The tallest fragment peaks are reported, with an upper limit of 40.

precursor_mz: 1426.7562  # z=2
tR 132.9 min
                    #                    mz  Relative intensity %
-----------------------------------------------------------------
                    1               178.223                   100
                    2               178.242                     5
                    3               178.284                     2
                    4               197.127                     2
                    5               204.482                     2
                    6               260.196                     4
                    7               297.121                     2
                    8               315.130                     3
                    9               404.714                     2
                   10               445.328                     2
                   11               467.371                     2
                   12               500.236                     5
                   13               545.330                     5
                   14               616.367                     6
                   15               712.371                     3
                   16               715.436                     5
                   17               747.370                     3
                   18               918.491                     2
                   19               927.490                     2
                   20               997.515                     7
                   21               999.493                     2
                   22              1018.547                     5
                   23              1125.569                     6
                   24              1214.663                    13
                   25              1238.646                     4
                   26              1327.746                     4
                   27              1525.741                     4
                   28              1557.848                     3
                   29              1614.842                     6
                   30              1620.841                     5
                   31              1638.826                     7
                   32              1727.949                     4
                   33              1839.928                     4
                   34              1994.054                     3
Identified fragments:
* 260.196 = y2 +LK
* 545.330 = y5 +GEV
* 616.367 = y6 +A
* 715.436 = y7 +V
* 1018.547 = y10 +TSD
* 1214.663 = y12 +PV
* 1327.746 = y13 +L
* 1557.848 = y15 +TE
* 1614.842 = y16 +G
* 1727.949 = y17 +L
* 315.130 = b3 +EGQ
* 747.370 = b7
* 997.515 = b9 +LH
* 1125.569 = b10 +Q
* 1238.646 = b11 +L
* 1525.741 = b14 +GTE
* 1638.826 = b15 +L
* 297.121 = b3-H2O
* 1620.841 = b15-H2O
* 197.127 = PV internal
* 500.236 = PVTSD internal
Best hit: EGQVIGYLHQLGTELPVTSDVAGEVLK
Probability: 0.99
Not ruled out: nothing close
Modified residues: none
Calculated mass: 2851.4967 Da
Precursor error: +0.4 ppm
Cleavages seen: 13 of 26
Observed mass: 2851.498 Da
Residues whose order the peaks leave open: E1-Q3, V4-Y7, L8-H9, T13-E14, P16-V17, T18-D20, G23-V25, L26-K27

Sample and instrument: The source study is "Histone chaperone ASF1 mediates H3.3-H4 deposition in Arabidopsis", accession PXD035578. The sample was obtained from Arabidopsis thaliana. Experimental condition: strain: Col-0; method: IP-MS, 140 min gradient, Orbitrap. Digestion was done with trypsin. Fragmentation was done with HCD.